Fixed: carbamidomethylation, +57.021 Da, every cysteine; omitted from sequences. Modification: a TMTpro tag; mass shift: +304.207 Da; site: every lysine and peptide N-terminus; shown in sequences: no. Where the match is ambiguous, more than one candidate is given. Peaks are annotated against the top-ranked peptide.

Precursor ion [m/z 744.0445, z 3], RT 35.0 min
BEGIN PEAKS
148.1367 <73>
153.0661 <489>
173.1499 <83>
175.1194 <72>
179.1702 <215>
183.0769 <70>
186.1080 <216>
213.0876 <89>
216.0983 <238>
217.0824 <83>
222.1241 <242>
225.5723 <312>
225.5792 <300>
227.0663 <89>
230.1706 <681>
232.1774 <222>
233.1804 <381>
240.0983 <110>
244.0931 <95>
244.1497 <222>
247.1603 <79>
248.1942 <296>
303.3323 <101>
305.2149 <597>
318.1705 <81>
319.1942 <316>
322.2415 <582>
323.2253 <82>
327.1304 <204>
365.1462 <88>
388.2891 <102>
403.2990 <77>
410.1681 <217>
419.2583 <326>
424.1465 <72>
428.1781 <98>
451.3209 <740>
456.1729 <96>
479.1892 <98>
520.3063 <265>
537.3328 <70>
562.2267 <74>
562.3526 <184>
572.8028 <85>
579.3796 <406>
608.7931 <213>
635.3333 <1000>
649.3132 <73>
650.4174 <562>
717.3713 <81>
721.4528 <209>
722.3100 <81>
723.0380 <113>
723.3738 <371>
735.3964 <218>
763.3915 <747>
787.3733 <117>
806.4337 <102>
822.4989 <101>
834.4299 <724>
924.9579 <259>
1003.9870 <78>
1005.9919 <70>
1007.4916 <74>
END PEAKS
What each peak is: 635.3333 (b3), 763.3915 (b4), 451.3209 (y1), 834.4299 (b5), 305.2149 (intact tag), 650.4174 (y3), 579.3796 (y2), 419.2583 (b1), 520.3063 (b2), 735.3964 (a4), 721.4528 (y4), 327.1304 (internal PDN), 562.3526 (y2-NH3), 806.4337 (a5), 822.4989 (y5), 428.1781 (internal PDNT)
Leading candidate: NTDQATM(ox)PDNTAAQK
Estimated confidence: probable, 90%
Not ruled out: none
Calculated mass: 2229.1193 Da | Precursor error: -3.4 ppm | Matched intensity: 44% | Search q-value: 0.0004 | Protein: Myosin heavy chain 14 (Myh14, A0A8I6A9A3) | Residues: 389-403 | Species: Rattus norvegicus

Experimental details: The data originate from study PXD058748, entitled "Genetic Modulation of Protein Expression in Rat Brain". The biological source of the sample is Rattus norvegicus. Sample details: material: whole brain. The protein sample was treated with trypsin for digestion. The measurements used Orbitrap Fusion as the mass spectrometer and HCD for fragmentation.